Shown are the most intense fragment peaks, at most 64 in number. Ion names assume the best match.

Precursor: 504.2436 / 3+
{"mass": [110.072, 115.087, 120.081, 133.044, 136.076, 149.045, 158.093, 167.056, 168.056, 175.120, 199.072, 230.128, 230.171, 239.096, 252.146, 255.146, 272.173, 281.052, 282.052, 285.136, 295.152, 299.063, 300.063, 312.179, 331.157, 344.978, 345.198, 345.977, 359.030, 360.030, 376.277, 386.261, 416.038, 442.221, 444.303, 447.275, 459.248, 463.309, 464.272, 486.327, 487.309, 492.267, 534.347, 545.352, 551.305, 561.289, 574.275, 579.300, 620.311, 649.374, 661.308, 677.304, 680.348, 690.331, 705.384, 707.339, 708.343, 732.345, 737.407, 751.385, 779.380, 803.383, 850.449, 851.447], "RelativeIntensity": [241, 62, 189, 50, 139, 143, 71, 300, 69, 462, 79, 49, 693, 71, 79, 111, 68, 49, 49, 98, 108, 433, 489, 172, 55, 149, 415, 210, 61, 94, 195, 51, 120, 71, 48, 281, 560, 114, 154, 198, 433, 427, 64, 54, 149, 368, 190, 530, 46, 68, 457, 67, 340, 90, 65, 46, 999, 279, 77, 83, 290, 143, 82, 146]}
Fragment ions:
- 110.072: Imm-H
- 120.081: Imm-F
- 158.093: y1-NH3
- 175.120: y1
- 230.128: y3 2+
- 230.171: whole tag
- 285.136: internal FH
- 295.152: y2-NH3
- 312.179: y2
- 331.157: y5 2+
- 345.198: b1
- 442.221: y3-NH3
- 459.248: y3
- 464.272: a2
- 492.267: b2
- 551.305: a3
- 561.289: b3-H2O
- 574.275: y4
- 579.300: b3
- 661.308: y5
- 680.348: a4
- 690.331: b4-H2O
- 708.343: b4
- 732.345: y6
- 751.385: a5
- 779.380: b5
- 803.383: y7
Candidates: {"[+229.1629]-N[+0.9840]FSEAASDFHR": "99%"}
Elemental formula: C63[13C]4H96N17[15N]O22
Monoisotopic mass: 1509.7051 Da
Precursor error: +2.6 ppm
Explained intensity: 61%
From protein: N-acetylated-alpha-linked acidic dipeptidase 2 (Naalad2, Q9CZR2)
Organism: Mus musculus

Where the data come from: The sample under study is from Mus musculus.